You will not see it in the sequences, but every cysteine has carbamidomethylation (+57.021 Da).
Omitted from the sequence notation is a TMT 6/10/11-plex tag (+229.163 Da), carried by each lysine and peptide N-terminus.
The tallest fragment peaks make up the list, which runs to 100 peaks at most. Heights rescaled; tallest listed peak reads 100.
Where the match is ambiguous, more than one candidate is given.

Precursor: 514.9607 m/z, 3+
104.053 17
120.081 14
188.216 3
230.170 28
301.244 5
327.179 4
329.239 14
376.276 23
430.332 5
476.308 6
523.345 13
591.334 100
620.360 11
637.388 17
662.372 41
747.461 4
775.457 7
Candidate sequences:
1. VFDAIMNFK, 0.99
Chemical formula: C67[13C]8H117N13[15N]2O17S; Calculated monoisotopic mass: 1541.8682 Da; Share of listed intensity explained: 96%; Backbone bonds with an ion: 8 of 8; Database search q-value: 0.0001
Assigned peaks: 591.33 -> b3+; 662.37 -> b4+; 230.17 -> tag ion; 376.28 -> y1+; 104.05 -> imm. M; 637.39 -> y3+; 329.24 -> b1+; 120.08 -> imm. F; 523.35 -> y2+; 620.36 -> y3-NH3+; 775.46 -> b5+; 476.31 -> b2+; 301.24 -> a1+; 747.46 -> a5+

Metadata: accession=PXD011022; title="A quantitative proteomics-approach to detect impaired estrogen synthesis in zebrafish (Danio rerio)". The specimen is from Danio rerio. Digested with trypsin. Measurements were performed with Q Exactive as the instrument.